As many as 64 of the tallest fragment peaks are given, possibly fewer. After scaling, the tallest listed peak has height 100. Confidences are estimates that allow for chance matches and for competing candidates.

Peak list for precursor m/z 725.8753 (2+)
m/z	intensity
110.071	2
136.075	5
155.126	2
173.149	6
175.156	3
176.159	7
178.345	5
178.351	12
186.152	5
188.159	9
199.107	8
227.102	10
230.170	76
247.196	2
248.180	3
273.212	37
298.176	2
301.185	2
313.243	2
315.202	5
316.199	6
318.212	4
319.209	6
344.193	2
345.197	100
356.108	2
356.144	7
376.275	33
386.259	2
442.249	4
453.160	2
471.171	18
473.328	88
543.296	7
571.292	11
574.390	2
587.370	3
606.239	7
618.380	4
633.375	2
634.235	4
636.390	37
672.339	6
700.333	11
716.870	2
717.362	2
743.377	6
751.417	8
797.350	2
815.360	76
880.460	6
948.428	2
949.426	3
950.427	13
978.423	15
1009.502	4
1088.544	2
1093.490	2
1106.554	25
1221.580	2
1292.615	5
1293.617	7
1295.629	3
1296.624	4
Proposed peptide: [TMT6plex]-DPEEDYPK[TMT6plex], confident, 99%
PTMs: a TMT 6/10/11-plex tag on the N-terminus and a TMT 6/10/11-plex tag on K8 | Chemical formula: C59[13C]8H101N11[15N]2O22 | Theoretical neutral mass: 1449.7393 Da | Mass error: -2.3 ppm | Order not fixed by the main ion series: none
Fragment annotation:
- 136.075: imm. Y
- 199.107: internal-PE-CO
- 227.102: internal-PE
- 230.170: intact tag
- 345.197: b1+
- 356.144: internal-PEE
- 376.275: y1+
- 442.249: b2+
- 471.171: internal-PEED
- 473.328: y2+
- 543.296: a3+
- 571.292: b3+
- 618.380: y3-H2O+
- 634.235: internal-PEEDY
- 636.390: y3+
- 672.339: a4+
- 700.333: b4+
- 716.870: prec-H2O++
- 717.362: prec-NH3++
- 751.417: y4+
- 797.350: b5-H2O+
- 815.360: b5+
- 880.460: y5+
- 950.427: a6+
- 978.423: b6+
- 1009.502: y6+
- 1088.544: y7-H2O+
- 1106.554: y7+

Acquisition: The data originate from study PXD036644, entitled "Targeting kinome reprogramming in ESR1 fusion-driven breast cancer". Organisms in this study: Homo sapiens and Mus musculus. Experimental condition: material: patient-derived xenograft tumor; clinical group: ER-positive breast cancer; fraction: 04. Cleaved with trypsin. Mass spectrometer LTQ Orbitrap, fragmentation HCD.